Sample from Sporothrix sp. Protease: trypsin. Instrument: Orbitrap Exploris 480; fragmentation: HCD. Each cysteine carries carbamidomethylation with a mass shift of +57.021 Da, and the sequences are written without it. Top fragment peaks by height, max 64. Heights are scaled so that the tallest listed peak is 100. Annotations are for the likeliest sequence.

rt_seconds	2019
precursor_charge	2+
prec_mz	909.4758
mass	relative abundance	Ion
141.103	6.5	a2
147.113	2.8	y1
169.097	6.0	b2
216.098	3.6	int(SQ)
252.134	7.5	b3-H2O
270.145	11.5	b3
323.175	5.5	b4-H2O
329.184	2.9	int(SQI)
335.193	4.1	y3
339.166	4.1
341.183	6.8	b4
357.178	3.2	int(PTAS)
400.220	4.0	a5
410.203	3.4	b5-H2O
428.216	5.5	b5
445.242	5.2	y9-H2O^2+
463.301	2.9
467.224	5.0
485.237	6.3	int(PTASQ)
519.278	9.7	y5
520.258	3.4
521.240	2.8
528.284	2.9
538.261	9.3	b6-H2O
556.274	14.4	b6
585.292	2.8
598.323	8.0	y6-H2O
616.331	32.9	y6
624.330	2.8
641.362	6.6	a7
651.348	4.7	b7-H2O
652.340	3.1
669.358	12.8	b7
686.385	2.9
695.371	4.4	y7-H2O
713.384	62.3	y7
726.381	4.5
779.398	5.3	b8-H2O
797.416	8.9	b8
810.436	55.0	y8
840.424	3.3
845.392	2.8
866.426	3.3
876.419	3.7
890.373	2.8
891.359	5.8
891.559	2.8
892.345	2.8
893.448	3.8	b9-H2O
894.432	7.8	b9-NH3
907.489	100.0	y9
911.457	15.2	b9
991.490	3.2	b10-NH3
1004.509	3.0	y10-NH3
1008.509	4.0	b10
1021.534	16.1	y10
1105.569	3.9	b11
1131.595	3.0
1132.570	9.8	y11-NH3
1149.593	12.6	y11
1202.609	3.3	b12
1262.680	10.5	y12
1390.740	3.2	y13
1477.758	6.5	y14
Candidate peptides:
1. APTASQIQNPPPPPSSTK - 98%
Elemental formula: C79H128N22O27 | Calculated monoisotopic mass: 1816.9319 Da | Error: +2.8 ppm | Matched intensity: 89% | Bond coverage: 14 of 17 | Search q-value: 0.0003 | Measured neutral mass: 1816.937 Da | Order not shown by the fragments: A1-P2, P14-S15, S16-T17